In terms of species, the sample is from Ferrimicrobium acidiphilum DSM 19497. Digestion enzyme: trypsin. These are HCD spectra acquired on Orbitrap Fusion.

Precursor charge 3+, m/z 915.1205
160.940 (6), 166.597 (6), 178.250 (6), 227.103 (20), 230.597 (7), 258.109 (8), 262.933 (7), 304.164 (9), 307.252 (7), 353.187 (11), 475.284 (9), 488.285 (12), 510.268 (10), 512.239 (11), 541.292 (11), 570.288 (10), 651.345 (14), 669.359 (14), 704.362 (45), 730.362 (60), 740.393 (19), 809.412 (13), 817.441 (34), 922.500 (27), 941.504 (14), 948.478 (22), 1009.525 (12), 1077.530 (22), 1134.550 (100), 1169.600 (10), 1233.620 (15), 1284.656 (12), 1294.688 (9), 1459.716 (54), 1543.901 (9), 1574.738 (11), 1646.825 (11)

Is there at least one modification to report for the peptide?
Yes, this peptide carries deamidation on Q18.

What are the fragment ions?
- 304.164: y2
- 488.285: y4
- 704.362: y6
- 817.441: y7
- 948.478: y8
- 1077.530: y9
- 1134.550: y10
- 1233.620: y11
- 1459.716: y13
- 730.362: y13²⁺
- 1574.738: y14
- 258.109: b2
- 570.288: b5
- 669.359: b6
- 740.393: b7
- 1169.600: b12
- 1284.656: b13
- 353.187: b3-H2O
- 651.345: b6-H2O
- 809.412: b8-H2O
- 922.500: b9-H2O
- 1009.525: b10-H2O
- 227.103: int. PE
- 512.239: int. PEVGQ(+0.98)

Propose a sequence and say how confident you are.
EQIAQVASISAADPEVGQ(+0.98)MISEAIER [confident]

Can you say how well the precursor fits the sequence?
Compared with the calculated m/z (915.1200), the error amounts to +0.5 ppm.

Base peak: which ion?
It is y10 at m/z 1134.550: the last 10 residues (GQMISEAIER), charge 1+.

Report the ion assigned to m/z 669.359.
m/z 669.359 corresponds to b6, i.e. the first 6 residues (EQIAQV), charge 1+.